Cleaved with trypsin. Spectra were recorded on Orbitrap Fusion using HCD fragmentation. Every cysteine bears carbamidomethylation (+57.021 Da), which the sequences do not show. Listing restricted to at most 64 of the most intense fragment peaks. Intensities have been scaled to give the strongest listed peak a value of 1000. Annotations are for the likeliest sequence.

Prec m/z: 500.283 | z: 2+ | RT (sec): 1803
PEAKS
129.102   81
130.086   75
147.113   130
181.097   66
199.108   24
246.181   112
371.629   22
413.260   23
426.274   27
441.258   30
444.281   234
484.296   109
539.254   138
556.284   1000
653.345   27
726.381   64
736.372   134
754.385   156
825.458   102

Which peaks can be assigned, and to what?
y1-H2O = 129.102, y1-NH3 = 130.086, y1 = 147.113, PT-H2O internal = 181.097, PT internal = 199.108, y2 = 246.181, a5 = 413.260, y4-H2O = 426.274, b5 = 441.258, y4 = 444.281, b6-NH3 = 539.254, b6 = 556.284, b7 = 653.345, b8-H2O = 736.372, b8 = 754.385, y9-H2O = 825.458

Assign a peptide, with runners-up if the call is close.
- RGGGIDPTVK - high